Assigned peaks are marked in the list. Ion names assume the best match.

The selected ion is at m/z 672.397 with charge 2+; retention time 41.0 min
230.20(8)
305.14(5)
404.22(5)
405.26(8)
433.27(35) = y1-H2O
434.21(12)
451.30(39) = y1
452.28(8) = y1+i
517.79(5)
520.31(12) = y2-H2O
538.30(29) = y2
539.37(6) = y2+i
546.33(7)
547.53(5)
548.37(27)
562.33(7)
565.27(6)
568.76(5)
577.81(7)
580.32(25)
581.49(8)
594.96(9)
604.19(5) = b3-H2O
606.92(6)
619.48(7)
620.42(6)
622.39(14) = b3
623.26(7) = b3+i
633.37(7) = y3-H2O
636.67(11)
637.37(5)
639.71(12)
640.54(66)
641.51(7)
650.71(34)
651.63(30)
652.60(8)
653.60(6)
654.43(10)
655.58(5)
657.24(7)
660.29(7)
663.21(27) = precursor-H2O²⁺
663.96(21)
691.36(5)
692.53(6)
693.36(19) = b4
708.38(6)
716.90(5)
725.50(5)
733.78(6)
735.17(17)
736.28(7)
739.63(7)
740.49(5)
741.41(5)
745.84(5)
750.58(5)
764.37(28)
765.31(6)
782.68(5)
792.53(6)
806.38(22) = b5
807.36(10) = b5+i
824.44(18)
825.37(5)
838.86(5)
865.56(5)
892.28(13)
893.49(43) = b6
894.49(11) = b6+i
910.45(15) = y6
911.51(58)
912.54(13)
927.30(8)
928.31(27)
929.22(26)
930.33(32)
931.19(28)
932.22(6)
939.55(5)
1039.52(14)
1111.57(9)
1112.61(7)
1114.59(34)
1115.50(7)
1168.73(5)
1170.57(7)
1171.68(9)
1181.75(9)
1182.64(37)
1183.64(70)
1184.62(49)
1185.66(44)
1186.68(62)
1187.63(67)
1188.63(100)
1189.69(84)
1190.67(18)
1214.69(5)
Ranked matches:
1. (tmtpro)-EGMALSK(tmtpro) (confidence 0.65)

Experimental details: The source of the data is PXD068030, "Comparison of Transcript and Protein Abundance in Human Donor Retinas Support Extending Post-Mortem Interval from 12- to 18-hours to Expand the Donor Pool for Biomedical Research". The sample was prepared from Homo sapiens. Sample conditions: material: retina (macular punch inferior to fovea); mixed in multiplex: post-mortem interval 12 h and 18 h, 7 donors; fraction: high pH fraction 24% acetonitrile. The protease used was trypsin. The peptide ions were fragmented by CID; the mass spectrometer was Orbitrap Eclipse. Fragment tolerance: 0.5 m/z.